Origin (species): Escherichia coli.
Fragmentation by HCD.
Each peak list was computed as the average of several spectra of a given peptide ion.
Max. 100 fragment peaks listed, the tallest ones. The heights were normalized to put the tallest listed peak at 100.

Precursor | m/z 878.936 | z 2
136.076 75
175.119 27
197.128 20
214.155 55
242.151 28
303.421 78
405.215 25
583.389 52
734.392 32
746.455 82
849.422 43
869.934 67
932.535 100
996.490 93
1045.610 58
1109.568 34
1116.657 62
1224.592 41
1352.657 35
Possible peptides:
1) QLYQDIFDW(kyn)AGQLR	99%
Modifications: oxidation to kynurenine on W9 | Theoretical neutral mass: 1755.8580 Da | Cleavages seen: 8 of 13 | From protein: Probable protein adenylyltransferase Fic (fic, P20605) | Position in protein: 65-78
Peak identities: 175.119 is y1 | 734.392 is y6 | 849.422 is y7 | 996.490 is y8 | 1109.568 is y9 | 1224.592 is y10 | 1352.657 is y11 | 242.151 is b2 | 405.215 is b3 | 214.155 is a2 | 869.934 is p-H2O^2+ | 136.076 is imm Y